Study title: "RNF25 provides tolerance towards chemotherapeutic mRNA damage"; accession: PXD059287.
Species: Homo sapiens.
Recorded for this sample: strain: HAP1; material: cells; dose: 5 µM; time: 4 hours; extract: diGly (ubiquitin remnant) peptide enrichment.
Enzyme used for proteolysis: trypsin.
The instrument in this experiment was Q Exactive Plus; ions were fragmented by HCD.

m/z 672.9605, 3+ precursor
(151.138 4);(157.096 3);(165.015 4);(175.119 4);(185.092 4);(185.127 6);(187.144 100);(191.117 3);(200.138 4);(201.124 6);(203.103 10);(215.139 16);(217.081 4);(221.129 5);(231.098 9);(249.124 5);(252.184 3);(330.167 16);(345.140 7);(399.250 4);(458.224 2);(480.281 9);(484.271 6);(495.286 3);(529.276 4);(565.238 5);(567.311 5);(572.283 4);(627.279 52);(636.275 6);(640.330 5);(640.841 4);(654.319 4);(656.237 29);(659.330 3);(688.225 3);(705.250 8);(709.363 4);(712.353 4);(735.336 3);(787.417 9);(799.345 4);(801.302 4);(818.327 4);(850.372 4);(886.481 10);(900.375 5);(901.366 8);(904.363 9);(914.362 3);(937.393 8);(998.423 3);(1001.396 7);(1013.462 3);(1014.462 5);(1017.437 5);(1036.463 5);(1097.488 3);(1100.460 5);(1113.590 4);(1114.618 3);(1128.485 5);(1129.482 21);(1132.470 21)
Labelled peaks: 175.119 is y1+ +R; 565.238 is y4+ +QM(ox)D; 636.275 is y5+ +A; 799.345 is y6+ +Y; 914.362 is y7+ +D; 1001.396 is y8+ +S; 1100.460 is y9+ +V; 217.081 is b2+ +TD; 705.250 is b6+; 818.327 is b7+ +I; 735.336 is y6-CH4SO+; 850.372 is y7-CH4SO+; 937.393 is y8-CH4SO+; 1036.463 is y9-CH4SO+; 688.225 is b6-NH3+; 801.302 is b7-NH3+; 900.375 is b8-NH3+
Sequence: TDMDNQIVVSDYAQM(ox)DR
Est. probability: 0.90
Close rivals: none
Modified residues: oxidation on M15; Chemical formula: C81H129N23O33S2; Calculated mass: 2015.8565 Da; Residues the ladder does not order: T1-D2, M3-Q6, Q14-D16